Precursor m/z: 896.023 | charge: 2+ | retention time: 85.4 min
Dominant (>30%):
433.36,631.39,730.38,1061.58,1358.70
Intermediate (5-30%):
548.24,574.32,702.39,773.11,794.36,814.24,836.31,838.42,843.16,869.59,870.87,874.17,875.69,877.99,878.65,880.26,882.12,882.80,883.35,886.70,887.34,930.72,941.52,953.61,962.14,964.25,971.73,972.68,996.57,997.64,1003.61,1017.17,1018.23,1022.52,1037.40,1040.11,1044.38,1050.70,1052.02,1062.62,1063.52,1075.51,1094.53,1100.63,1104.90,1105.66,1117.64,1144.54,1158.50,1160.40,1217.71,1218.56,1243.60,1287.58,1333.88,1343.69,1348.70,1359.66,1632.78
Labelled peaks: 730.38: b5, 1061.58: y8, 433.36: y2, 1358.70: b11, 631.39: b4, 702.39: a5, 1062.62: y8 iso1, 1243.60: b10, 997.64: b8, 1359.66: b11 iso1, 548.24: y3, 1348.70: y11, 574.32: b3, 1217.71: y10, 1144.54: b9, 794.36: y5
Interpretation: (tmt)-NVMGVPAVFVN(deam)GK(tmt)
Estimated confidence: 99%
Other contenders: none close
Elemental formula: C76[13C]8H137N17[15N]2O21S
Monoisotopic mass: 1790.0166 Da
Bond coverage: 8 of 12
Protein's organism: Escherichia coli

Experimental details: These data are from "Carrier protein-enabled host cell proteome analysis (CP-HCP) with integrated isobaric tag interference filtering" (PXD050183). Organism: Escherichia coli. Sample conditions: strain: DH5-alpha; material: cell lysate digest; medium: LB broth. Proteins were digested with trypsin. The mass spectrometer used was Orbitrap Fusion, with CID as the fragmentation method. Fragment masses are of low resolution, good to about 0.5 m/z.